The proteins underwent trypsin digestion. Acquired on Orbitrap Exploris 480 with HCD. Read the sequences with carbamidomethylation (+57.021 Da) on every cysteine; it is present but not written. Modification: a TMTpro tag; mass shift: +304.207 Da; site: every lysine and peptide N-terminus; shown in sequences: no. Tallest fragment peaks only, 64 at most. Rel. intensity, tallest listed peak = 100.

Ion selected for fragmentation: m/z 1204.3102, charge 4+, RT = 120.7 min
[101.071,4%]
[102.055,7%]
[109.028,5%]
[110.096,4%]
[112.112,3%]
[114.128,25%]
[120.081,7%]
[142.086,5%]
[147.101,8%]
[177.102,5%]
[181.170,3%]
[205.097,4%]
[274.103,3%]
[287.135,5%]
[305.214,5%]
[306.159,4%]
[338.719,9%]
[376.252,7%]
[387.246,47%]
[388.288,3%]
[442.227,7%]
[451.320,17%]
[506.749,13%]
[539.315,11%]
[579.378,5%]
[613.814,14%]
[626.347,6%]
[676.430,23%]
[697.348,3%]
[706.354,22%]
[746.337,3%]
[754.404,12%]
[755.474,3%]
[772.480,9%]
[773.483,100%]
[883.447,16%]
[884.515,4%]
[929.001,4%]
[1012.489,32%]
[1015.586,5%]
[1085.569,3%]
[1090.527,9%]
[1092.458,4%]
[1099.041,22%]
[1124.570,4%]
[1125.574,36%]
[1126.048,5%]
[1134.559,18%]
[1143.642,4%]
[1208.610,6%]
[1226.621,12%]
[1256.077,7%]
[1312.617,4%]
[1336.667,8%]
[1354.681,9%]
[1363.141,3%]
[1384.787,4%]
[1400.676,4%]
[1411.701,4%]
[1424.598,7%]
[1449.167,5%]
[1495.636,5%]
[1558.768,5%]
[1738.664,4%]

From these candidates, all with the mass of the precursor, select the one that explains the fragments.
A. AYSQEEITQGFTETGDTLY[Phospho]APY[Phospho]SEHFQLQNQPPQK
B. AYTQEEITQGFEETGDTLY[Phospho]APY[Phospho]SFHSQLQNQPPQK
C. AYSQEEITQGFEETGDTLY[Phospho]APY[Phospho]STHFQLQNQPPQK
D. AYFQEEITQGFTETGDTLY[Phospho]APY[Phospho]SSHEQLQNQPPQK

AYSQEEITQGFEETGDTLY[Phospho]APY[Phospho]STHFQLQNQPPQK, candidate C. Matching b and y ions: 20 for A, 11 for B, 27 for C and 11 for D.

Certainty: almost certain
Fragment matches:
101.07 imm. Q
102.06 imm. E
120.08 imm. F
177.10 internal GF-CO
205.10 internal GF
274.10 internal TGD
287.14 internal TQG
305.21 whole tag
338.72 y3^2
376.25 b1
387.25 y4^2
451.32 y1
539.32 b2
579.38 y2
626.35 b3
676.43 y3
754.40 b4
755.47 y4-H2O
773.48 y4
883.45 b5
884.52 y5-NH3
929.00 y13^2
1012.49 b6
1015.59 y6
1090.53 y15-NH3^2
1099.04 y15^2
1125.57 b7
1126.05 y16-NH3^2
1134.56 y16^2
1143.64 y7
1208.61 b8-H2O
1226.62 b8
1256.08 y17^2
1312.62 y18^2
1336.67 b9-H2O
1354.68 b9
1363.14 y19^2
1384.79 y9
1411.70 b10
1449.17 y21^2
1558.77 b11